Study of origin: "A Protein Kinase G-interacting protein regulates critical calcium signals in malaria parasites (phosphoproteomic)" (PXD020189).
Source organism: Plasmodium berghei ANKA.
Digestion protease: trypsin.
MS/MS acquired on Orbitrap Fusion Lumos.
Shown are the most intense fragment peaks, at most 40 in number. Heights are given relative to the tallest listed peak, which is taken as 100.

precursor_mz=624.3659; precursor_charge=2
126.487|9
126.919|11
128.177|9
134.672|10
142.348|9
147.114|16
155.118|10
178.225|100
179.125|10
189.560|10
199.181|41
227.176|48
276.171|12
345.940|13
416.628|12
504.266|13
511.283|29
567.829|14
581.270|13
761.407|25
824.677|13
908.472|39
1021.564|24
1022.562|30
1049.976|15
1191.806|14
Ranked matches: {"ILIFKEDIEK": "99%"}
PTMs: none | Chemical formula: C59H98N12O17 | Calculated monoisotopic mass: 1246.7173 Da | Protein: Dynein heavy chain, putative (PBANKA_0214000, A0A509ADV1)
Matched peaks:
- 147.114: y1
- 199.181: a2
- 227.176: b2
- 276.171: internal-FK
- 504.266: y4
- 511.283: y8^2
- 567.829: y9^2
- 761.407: y6
- 908.472: y7
- 1021.564: y8
- 1022.562: y8 M+1